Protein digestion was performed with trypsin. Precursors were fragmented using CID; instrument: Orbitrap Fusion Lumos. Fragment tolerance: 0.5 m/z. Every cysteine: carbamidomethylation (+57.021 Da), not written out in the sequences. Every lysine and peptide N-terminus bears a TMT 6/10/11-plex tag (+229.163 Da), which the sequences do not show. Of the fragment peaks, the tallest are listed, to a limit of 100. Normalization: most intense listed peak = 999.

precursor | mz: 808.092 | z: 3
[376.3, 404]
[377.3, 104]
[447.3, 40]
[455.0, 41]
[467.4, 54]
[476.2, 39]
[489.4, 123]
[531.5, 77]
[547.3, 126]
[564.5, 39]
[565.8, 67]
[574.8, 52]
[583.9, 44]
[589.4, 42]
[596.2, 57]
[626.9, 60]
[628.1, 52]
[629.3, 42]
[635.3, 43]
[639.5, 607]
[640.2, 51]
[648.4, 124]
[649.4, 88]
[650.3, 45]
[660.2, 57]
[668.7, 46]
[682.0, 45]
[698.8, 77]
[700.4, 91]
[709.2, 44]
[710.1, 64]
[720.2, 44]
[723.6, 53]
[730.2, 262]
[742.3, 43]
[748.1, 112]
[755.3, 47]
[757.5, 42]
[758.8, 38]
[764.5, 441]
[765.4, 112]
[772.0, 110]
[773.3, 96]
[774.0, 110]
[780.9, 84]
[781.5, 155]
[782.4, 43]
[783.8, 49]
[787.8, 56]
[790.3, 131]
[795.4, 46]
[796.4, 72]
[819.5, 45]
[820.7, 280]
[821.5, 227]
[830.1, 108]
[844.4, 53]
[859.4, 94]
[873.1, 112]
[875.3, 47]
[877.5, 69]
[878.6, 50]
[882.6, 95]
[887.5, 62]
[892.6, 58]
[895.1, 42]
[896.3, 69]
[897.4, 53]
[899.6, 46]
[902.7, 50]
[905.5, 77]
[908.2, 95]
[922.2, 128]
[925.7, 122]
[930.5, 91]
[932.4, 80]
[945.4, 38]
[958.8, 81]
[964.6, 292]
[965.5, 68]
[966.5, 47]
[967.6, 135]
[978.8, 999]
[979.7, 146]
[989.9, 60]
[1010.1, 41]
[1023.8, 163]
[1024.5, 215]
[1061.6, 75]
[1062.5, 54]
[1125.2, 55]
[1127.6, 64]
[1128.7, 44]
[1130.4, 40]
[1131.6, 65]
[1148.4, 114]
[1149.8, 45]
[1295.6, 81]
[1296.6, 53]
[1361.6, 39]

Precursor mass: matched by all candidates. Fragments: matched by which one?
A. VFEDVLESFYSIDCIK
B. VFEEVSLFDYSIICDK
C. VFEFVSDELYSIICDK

Candidate A, VFEDVLESFYSIDCIK. Matched b and y ions stand at 16 for A, 9 for B and 8 for C.

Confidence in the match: 0.99
Fragment matches: y1 376.3, y1 iso1 377.3, b2 476.2, y2 489.4, b8(2+) 574.8, b9-H2O(2+) 639.5, b9(2+) 648.4, b10(2+) 730.2, y4 764.5, y4 iso1 765.4, b11(2+) 773.3, b5 819.5, b12(2+) 830.1, y5 877.5, y5 iso1 878.6, y6 964.6, y6 iso1 965.5, b14(2+) 967.6, b15(2+) 1024.5, b7 1061.6, b7 iso1 1062.5, y7 1127.6, y7 iso1 1128.7, b9 1295.6, b9 iso1 1296.6, y9 1361.6